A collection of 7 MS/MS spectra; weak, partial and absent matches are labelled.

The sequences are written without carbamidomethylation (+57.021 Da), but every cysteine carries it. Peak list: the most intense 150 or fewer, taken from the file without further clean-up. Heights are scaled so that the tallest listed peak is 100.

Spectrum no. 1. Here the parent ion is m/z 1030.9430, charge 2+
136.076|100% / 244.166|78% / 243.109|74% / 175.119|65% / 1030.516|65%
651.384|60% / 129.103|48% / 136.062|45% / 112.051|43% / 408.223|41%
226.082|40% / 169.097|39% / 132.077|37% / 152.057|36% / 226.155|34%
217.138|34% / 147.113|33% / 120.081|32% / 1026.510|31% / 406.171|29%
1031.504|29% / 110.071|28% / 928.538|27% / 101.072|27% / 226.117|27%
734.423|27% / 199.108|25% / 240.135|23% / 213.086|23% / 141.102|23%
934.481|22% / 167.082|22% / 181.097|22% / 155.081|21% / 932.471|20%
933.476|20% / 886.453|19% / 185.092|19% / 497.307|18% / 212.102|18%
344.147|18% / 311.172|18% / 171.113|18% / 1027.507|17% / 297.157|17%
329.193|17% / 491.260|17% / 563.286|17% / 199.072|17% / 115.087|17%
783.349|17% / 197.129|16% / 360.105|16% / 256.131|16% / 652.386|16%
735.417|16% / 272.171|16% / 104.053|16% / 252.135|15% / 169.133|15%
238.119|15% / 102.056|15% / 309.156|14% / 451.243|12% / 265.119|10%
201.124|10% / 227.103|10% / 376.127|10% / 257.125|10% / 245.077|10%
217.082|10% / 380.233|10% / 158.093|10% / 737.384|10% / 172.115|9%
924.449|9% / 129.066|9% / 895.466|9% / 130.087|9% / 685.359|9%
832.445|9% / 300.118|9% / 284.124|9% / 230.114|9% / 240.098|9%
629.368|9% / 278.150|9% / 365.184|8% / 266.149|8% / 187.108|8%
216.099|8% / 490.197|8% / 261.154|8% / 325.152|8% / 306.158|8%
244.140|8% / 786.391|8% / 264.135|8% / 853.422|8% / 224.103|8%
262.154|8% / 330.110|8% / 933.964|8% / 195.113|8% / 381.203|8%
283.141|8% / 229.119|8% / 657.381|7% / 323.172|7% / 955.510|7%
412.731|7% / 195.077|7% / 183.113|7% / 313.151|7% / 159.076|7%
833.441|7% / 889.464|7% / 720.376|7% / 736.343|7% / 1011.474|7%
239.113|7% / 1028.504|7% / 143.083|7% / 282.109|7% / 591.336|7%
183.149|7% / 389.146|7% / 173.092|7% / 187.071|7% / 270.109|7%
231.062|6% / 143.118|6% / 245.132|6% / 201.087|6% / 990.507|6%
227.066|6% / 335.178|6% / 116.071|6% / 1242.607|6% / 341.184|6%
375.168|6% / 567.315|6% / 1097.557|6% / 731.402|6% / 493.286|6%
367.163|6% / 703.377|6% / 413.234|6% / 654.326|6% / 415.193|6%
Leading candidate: NQYTFDS(ph)VPPT(ph)PGPGVPK (fairly confident, 85%); alternatively NQYT(ph)FDSVPPT(ph)PGPGVPK (doubtful, 10%)
Formula: C87H131N21O33P2; Precursor mass error: +1.0 ppm; Order not shown by the fragments: N1-Q2, T4-S7, P9-T11, P12-G13, P14-V16
Peak identities under the best match:
147.113 y1
244.166 y2
497.307 y5
651.384 y7
1026.510 y10
563.286 y11 2+
243.109 b2
406.171 b3
129.103 y1-H2O
130.087 y1-NH3
226.155 y2-H2O
734.423 y8-H3PO4
928.538 y10-H3PO4
226.082 b2-NH3
389.146 b3-NH3
490.197 b4-NH3
212.102 internal-GPG
252.135 internal-PGP
309.156 internal-PGPG
311.172 internal-GPGV
376.127 internal-PPT(ph)
408.223 internal-PGPGV
101.072 imm Q
120.081 imm F
136.076 imm Y
652.386 y7 isotope
1027.507 y10 isotope
1028.504 y10 2nd isotope

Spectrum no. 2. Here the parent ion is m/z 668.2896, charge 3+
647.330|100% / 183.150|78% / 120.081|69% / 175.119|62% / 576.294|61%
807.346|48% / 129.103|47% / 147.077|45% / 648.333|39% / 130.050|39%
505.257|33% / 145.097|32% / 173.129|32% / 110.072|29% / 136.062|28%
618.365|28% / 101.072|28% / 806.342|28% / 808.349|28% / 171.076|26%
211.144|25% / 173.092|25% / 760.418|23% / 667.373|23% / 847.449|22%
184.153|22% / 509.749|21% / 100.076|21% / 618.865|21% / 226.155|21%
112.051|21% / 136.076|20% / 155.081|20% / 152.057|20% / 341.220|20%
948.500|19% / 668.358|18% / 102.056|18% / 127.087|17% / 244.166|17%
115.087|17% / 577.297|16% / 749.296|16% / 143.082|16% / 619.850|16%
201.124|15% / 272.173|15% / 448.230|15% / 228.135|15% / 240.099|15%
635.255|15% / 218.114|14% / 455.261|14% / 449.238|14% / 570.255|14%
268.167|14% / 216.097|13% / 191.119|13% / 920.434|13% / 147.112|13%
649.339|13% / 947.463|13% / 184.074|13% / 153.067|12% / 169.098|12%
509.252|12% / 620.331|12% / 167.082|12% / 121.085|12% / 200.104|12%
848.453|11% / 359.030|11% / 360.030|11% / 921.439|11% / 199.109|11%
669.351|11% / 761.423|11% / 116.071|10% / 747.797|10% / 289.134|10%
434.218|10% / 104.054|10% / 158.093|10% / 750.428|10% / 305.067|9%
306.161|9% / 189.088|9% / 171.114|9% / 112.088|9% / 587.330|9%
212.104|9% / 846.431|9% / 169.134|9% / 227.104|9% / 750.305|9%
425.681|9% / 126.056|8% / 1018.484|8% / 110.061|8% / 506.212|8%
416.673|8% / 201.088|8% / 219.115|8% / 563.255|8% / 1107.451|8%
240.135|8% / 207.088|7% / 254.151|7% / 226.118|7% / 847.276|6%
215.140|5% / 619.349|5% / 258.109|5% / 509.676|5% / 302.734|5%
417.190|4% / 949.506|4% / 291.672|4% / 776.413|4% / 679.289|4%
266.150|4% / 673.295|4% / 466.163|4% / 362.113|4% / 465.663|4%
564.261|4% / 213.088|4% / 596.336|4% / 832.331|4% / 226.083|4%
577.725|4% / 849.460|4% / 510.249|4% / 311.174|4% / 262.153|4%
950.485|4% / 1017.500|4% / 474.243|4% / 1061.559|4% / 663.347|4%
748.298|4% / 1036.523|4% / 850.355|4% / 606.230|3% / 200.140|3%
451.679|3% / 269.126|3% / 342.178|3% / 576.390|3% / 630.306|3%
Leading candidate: AVGINS(ph)TS(ph)GAPTREPTER (doubtful, 20%); alternatively AVGINS(ph)T(ph)SGAPTREPTER (doubtful, 20%); alternatively AVGINSTSGAPT(ph)REPT(ph)ER (doubtful, 10%); alternatively AVGINST(ph)S(ph)GAPTREPTER (doubtful, 10%)
Peak identities under the best match:
175.119 y1
171.114 b2
228.135 b3
341.220 b4
455.261 b5
850.355 b16 2+
158.093 y1-NH3
200.140 a3
102.056 imm E
112.088 imm R-NH3

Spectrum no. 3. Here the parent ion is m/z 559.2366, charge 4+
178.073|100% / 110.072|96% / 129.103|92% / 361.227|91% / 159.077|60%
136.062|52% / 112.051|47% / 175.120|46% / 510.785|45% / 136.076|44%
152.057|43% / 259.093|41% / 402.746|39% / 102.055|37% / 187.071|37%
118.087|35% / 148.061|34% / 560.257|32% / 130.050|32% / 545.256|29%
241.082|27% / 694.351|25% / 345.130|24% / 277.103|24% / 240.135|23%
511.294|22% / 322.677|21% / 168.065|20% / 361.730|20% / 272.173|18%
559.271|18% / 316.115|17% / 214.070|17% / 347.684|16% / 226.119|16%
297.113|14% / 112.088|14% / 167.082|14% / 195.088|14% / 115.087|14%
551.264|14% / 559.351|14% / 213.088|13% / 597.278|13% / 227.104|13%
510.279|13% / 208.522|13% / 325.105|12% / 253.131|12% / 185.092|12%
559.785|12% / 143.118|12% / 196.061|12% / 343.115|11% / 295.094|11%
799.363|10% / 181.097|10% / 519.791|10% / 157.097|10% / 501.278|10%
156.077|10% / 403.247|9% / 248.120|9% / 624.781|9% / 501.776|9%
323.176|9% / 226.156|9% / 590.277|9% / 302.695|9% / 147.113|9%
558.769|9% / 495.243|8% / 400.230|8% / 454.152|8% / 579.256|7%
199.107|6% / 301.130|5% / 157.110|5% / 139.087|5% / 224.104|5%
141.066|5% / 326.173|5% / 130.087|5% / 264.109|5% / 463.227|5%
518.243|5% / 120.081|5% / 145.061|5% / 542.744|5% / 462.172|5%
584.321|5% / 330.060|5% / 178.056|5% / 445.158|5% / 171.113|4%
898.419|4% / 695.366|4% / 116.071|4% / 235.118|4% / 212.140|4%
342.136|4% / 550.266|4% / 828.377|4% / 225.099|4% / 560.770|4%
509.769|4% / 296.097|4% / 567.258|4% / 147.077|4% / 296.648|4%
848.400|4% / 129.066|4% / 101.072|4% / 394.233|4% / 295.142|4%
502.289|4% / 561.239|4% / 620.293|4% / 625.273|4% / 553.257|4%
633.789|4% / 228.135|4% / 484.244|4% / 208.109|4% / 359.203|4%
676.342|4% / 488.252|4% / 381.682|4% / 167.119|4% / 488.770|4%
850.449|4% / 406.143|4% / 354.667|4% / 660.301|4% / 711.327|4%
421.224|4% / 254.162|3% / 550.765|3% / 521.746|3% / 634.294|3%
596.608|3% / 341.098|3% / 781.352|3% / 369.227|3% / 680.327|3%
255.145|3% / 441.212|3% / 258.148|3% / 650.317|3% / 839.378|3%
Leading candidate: DAEEKPEVHS(ph)GSATTSSHGEV (doubtful, 20%); alternatively DAEEKPEVHSGS(ph)ATTSSHGEV (doubtful, 15%); alternatively DAEEKPEVHSGSATTS(ph)SHGEV (doubtful, 15%); alternatively DAEEKPEVHSGSATT(ph)SSHGEV (doubtful, 15%)
Peak identities under the best match:
118.087 y1
441.212 y4
187.071 b2
316.115 b3
445.158 b4
898.419 b8
518.243 b9 2+
799.363 y8-H2O
624.781 b12-H3PO4 2+
660.301 b13-H3PO4 2+
159.077 a2
102.055 imm E
110.072 imm H

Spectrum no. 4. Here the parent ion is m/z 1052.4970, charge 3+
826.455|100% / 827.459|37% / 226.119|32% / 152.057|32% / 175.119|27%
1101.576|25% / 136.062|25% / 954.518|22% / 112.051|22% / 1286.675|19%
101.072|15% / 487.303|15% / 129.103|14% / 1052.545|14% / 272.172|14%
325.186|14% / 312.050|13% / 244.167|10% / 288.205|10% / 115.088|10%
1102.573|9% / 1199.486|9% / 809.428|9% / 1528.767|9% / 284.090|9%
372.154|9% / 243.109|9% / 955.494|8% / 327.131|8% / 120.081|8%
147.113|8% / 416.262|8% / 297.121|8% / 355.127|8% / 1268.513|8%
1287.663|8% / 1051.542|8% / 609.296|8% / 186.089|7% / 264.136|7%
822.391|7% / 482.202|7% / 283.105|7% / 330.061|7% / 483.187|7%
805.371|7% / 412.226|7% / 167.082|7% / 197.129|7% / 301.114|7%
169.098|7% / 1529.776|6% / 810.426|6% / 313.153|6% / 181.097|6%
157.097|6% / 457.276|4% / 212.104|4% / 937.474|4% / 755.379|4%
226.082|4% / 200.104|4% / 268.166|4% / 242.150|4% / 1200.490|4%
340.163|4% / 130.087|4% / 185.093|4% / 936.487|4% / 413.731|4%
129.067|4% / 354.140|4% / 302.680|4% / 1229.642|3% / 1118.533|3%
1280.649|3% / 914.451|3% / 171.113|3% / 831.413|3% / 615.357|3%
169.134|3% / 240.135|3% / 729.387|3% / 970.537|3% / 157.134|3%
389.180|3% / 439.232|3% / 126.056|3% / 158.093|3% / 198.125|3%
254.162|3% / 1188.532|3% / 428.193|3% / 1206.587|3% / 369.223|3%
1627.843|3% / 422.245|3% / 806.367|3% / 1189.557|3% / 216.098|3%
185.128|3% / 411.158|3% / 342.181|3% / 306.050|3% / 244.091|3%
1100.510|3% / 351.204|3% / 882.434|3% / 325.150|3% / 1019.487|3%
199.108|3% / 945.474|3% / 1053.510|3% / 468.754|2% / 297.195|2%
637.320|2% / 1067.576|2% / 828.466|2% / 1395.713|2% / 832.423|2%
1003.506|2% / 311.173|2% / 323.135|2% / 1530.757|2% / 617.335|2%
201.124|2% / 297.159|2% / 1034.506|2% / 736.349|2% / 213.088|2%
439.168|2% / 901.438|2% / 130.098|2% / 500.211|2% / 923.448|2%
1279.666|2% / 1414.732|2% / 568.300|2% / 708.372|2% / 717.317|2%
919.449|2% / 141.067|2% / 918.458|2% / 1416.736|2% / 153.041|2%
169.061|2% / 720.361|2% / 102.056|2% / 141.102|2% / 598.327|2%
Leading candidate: QGDAQPRS(ph)PAQSPQVNQGQFQPNQAQIR (fairly confident, 95%)
Formula: C128H204N45O47P; Precursor mass error: -0.1 ppm; Order not shown by the fragments: Q1-G2, P6-A10, Q11-Q14
Peak identities:
175.119 y1
288.205 y2
416.262 y3
487.303 y4
615.357 y5
729.387 y6
826.455 y7
413.731 y7 2+
954.518 y8
1101.576 y9
1229.642 y10
1286.675 y11
1414.732 y12
1528.767 y13
1627.843 y14
1034.506 y18 2+
186.089 b2
301.114 b3
372.154 b4
500.211 b5
598.327 y5-NH3
809.428 y7-NH3
937.474 y8-NH3
918.458 y16-NH3 2+
1279.666 y23-H3PO4 2+
169.061 b2-NH3
283.105 b3-H2O
284.090 b3-NH3
354.140 b4-H2O
355.127 b4-NH3
482.202 b5-H2O
483.187 b5-NH3
736.349 b7-NH3
822.391 b8-H3PO4
919.449 b9-H3PO4
1118.533 b11-H3PO4
1199.486 b11-NH3
805.371 b15-H2O 2+
101.072 a1
158.093 a2
141.102 internal-PA-CO
157.097 internal-SP-CO
167.082 internal-SP-H2O
169.098 internal-PA
185.093 internal-SP
198.125 internal-QP-CO
200.104 internal-AQ
212.104 internal-PN
216.098 internal-QS
226.119 internal-QP
242.150 internal-QI
243.109 internal-NQ
254.162 internal-PR
297.159 internal-AQP
313.153 internal-QSP
325.186 internal-PQV
340.163 internal-QPN
342.181 internal-QVN
428.193 internal-NQGQ
439.232 internal-PQVN
120.081 imm F
810.426 y7-NH3 isotope
827.459 y7 isotope
828.466 y7 2nd isotope
1102.573 y9 isotope
1200.490 b11-NH3 isotope
1529.776 y13 isotope

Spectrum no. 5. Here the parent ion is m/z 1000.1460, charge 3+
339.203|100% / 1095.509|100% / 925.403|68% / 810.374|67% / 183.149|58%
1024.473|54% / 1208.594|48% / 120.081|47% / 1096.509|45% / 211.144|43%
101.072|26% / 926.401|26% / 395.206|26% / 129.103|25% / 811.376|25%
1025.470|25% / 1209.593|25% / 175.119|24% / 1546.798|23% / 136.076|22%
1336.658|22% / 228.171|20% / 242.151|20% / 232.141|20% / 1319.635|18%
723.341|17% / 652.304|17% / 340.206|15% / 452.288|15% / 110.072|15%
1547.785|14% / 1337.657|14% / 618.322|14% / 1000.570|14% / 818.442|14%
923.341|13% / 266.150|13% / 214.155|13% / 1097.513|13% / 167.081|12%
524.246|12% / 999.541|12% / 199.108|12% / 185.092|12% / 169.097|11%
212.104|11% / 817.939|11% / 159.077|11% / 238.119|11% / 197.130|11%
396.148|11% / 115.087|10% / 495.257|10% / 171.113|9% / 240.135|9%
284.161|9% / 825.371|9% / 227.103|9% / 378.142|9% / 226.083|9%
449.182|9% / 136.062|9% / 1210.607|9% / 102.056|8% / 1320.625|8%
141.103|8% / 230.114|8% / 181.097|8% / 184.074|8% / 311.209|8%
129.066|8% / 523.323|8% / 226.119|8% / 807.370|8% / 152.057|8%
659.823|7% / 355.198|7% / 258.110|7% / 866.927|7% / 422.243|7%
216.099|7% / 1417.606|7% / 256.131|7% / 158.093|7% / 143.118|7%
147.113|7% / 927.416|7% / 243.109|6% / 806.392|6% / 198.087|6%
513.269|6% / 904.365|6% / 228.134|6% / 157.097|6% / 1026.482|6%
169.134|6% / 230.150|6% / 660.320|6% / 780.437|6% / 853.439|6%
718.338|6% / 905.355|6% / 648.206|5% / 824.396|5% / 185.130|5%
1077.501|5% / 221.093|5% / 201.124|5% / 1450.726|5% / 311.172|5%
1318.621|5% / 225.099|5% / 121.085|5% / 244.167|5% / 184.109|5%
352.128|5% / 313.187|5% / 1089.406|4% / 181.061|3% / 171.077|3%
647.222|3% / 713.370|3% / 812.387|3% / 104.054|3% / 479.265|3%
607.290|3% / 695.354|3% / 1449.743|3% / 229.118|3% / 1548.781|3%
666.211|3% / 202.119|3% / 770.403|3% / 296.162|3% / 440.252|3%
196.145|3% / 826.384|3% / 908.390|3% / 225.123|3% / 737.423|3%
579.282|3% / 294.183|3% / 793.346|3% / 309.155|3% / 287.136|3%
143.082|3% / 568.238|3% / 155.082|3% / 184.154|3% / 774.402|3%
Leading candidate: QNS(ph)TATKEPSVAGTPLQIAVDSAQEYGR (tentative, 55%); alternatively QNST(ph)ATKEPSVAGTPLQIAVDSAQEYGR (doubtful, 25%); alternatively QNSTAT(ph)KEPSVAGTPLQIAVDSAQEYGR (doubtful, 15%)
Peak identities under the best match:
175.119 y1
232.141 y2
395.206 y3
524.246 y4
652.304 y5
723.341 y6
810.374 y7
925.403 y8
1024.473 y9
1095.509 y10
1208.594 y11
1336.658 y12
1449.743 y13
1546.798 y14
243.109 b2
158.093 y1-NH3
793.346 y7-NH3
1077.501 y10-H2O
1319.635 y12-NH3
659.823 y12-H2O 2+
225.099 b2-H2O
226.083 b2-NH3
666.211 b6-NH3
923.341 b8-NH3
101.072 a1
129.066 internal-AG
143.118 internal-VA-CO
157.097 internal-PS-CO
159.077 internal-GT
167.081 internal-PS-H2O
171.113 internal-VA
181.097 internal-TP-H2O
183.149 internal-PL-CO
185.092 internal-PS
185.130 internal-IA
199.108 internal-TP
211.144 internal-PL
212.104 internal-AGT-H2O
214.155 internal-LQ-CO
221.093 internal-YG
227.103 internal-EP
228.134 internal-VAG
230.114 internal-AGT
230.150 internal-TK
238.119 internal-GTP-H2O
242.151 internal-LQ
256.131 internal-GTP
258.110 internal-QE
266.150 internal-PSV-H2O
284.161 internal-PSV
287.136 internal-SAQ
313.187 internal-QIA
339.203 internal-PLQ
355.198 internal-KEP
440.252 internal-TPLQ
452.288 internal-PLQI
513.269 internal-PSVAGT
523.323 internal-PLQIA
102.056 imm E
136.076 imm Y
184.154 internal-PL-CO isotope
340.206 internal-PLQ isotope
660.320 y12-H2O 2+ isotope
811.376 y7 isotope
926.401 y8 isotope
1025.470 y9 isotope
1026.482 y9 2nd isotope
1096.509 y10 isotope
1097.513 y10 2nd isotope
1209.593 y11 isotope
1210.607 y11 2nd isotope
1337.657 y12 isotope

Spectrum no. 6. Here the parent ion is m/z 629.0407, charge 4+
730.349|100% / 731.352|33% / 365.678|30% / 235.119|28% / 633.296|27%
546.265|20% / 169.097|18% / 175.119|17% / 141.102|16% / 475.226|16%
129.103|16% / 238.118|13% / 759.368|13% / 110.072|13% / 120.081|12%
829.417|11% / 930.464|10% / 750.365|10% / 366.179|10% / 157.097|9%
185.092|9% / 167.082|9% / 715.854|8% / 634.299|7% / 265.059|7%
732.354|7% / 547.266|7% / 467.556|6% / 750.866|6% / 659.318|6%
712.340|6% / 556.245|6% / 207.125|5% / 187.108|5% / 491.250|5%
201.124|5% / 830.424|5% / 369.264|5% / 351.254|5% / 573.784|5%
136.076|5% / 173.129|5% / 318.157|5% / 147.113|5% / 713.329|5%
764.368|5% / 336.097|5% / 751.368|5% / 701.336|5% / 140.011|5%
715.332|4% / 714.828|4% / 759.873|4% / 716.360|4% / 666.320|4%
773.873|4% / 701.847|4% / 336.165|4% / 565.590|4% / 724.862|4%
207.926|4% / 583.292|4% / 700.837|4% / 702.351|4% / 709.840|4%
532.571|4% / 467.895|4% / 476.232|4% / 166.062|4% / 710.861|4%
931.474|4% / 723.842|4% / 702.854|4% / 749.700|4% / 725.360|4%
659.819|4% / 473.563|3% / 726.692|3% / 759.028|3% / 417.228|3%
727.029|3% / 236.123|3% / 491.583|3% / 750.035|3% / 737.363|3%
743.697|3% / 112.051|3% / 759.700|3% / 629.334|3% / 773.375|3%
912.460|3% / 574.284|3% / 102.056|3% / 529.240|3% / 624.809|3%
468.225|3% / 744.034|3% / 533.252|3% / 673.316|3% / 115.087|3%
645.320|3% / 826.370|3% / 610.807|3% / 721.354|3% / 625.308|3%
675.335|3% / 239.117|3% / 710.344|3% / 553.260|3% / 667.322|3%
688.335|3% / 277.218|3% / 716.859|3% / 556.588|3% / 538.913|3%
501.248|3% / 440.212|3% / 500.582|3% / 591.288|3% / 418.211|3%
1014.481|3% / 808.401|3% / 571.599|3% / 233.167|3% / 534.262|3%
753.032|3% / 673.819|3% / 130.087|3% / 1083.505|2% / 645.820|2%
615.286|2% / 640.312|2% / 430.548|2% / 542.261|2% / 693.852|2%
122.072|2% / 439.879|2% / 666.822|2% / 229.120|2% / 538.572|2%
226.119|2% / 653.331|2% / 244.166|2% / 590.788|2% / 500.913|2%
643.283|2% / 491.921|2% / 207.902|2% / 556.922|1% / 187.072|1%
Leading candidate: APS(ph)PSRTEGEKEPHTVPSAGGGER (fairly confident, 85%); alternatively APSPSRT(ph)EGEKEPHTVPSAGGGER (doubtful, 5%); alternatively APSPS(ph)RTEGEKEPHTVPSAGGGER (doubtful, 5%)
Formula: C100H162N33O41P; Precursor mass error: -0.3 ppm; Order not shown by the fragments: A1-P2, P4-P13, G20-E23
Peak identities under the best match:
175.119 y1
475.226 y5
238.118 y5 2+
546.265 y6
633.296 y7
730.349 y8
365.678 y8 2+
829.417 y9
930.464 y10
534.262 y11 2+
726.692 y21 3+
169.097 b2
336.097 b3
529.240 y6-NH3
615.286 y7-H2O
712.340 y8-H2O
713.329 y8-NH3
912.460 y10-H2O
573.784 y12-H2O 2+
808.401 b8-H3PO4
141.102 a2
157.097 internal-PS-CO
167.082 internal-PS-H2O
173.129 internal-TV-CO
185.092 internal-PS
187.072 internal-EG
201.124 internal-TV
207.125 internal-PH-CO
235.119 internal-PH
265.059 internal-PS(ph)
318.157 internal-PHT-H2O
336.165 internal-PHT
102.056 imm E
110.072 imm H
236.123 internal-PH isotope
366.179 y8 2+ isotope
476.232 y5 isotope
547.266 y6 isotope
574.284 y12-H2O 2+ isotope
634.299 y7 isotope
727.029 y21 3+ isotope
731.352 y8 isotope
732.354 y8 2nd isotope
830.424 y9 isotope
931.474 y10 isotope

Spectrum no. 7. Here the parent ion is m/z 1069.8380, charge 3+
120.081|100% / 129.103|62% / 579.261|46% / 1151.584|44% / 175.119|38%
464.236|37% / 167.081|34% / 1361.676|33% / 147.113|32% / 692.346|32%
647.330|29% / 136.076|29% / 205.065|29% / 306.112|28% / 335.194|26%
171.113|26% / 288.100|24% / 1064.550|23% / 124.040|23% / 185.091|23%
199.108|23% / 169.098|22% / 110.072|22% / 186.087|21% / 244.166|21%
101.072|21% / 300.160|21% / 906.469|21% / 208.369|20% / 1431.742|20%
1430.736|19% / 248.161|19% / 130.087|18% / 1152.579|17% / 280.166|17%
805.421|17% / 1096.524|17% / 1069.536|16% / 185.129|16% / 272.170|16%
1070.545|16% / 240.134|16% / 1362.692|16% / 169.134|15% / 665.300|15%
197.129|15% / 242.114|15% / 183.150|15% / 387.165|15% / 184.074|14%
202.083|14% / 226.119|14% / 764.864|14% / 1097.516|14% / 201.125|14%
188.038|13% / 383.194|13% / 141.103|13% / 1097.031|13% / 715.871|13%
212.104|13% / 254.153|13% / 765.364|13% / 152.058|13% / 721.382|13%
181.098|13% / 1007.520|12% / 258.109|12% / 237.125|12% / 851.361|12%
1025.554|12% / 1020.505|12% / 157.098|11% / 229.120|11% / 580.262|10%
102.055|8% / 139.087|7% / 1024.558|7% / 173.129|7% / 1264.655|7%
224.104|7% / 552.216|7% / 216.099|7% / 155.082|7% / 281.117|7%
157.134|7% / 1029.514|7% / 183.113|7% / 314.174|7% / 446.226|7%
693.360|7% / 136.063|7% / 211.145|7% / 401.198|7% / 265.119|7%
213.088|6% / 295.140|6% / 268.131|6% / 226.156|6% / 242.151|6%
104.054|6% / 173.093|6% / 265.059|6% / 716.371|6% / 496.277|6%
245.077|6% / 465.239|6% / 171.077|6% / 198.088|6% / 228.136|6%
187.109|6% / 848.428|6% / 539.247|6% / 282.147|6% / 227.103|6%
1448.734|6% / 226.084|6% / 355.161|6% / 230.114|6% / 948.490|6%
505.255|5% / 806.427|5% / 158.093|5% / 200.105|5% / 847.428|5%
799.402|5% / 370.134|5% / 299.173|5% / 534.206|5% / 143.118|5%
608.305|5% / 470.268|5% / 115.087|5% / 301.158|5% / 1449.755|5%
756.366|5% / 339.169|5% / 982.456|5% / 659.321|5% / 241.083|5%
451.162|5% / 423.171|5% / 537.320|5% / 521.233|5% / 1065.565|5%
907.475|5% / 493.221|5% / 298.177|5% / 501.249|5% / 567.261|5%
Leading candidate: GM(ox)TYTIDALLGQNSPTPS(ph)ISGTTLLDESTK (fairly confident, 95%)
Formula: C133H220N33O54PS; Precursor mass error: -0.6 ppm; Order not shown by the fragments: G1-M2, Y4-L9, L10-T16, P17-S18
Peak identities:
147.113 y1
248.161 y2
335.194 y3
464.236 y4
579.261 y5
692.346 y6
805.421 y7
906.469 y8
1007.520 y9
1064.550 y10
1151.584 y11
1264.655 y12
764.864 y14 2+
205.065 b2
306.112 b3
982.456 b9
129.103 y1-H2O
130.087 y1-NH3
446.226 y4-H2O
224.104 y4-NH3 2+
1430.736 y14-H3PO4
715.871 y14-H3PO4 2+
1361.676 y26-NH3 2+
242.114 b3-CH4SO
288.100 b3-H2O
451.162 b4-H2O
552.216 b5-H2O
665.300 b6-H2O
851.361 b8-H2O
299.173 internal-LGQ
383.194 internal-SPTP
387.165 internal-GQNS
101.072 imm Q
102.055 imm E
104.054 imm M
136.076 imm Y
465.239 y4 isotope
580.262 y5 isotope
716.371 y14-H3PO4 2+ isotope
765.364 y14 2+ isotope
806.427 y7 isotope
907.475 y8 isotope
1152.579 y11 isotope
1431.742 y14-H3PO4 isotope

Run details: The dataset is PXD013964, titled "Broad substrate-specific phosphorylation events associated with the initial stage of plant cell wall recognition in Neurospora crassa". Material from Neurospora crassa was analysed. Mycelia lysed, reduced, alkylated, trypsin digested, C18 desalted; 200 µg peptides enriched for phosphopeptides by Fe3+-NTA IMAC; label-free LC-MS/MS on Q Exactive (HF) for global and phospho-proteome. Enzymatic digestion was performed using trypsin.